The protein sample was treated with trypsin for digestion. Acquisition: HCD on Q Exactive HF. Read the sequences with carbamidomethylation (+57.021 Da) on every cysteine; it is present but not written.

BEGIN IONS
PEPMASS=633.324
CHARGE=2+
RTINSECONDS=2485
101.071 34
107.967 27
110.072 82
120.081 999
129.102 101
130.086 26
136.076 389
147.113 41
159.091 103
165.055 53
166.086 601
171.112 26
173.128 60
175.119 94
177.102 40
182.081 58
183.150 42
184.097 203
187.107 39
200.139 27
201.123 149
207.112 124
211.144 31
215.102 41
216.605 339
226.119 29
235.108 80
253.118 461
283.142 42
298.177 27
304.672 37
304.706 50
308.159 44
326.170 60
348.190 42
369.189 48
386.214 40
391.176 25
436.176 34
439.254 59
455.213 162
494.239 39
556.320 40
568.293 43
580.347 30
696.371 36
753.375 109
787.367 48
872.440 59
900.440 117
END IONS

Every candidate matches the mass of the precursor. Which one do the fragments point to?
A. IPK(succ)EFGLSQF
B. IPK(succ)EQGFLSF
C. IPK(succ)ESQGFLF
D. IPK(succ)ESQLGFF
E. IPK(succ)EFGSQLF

It's B: IPK(succ)EQGFLSF.

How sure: 0.90
Peaks accounted for: 120.081 (imm F) | 166.086 (y1) | 253.118 (y2) | 455.213 (internal-PK(succ)E) | 201.123 (internal-LS) | 900.440 (b7) | 753.375 (b6) | 235.108 (y2-H2O) | 326.170 (internal-PK(succ)) | 173.128 (internal-LS-CO) | 439.254 (b3) | 568.293 (b4) | 348.190 (y3-H2O) | 183.150 (a2) | 101.071 (imm Q) | 211.144 (b2) | 298.177 (internal-PK(succ)-CO)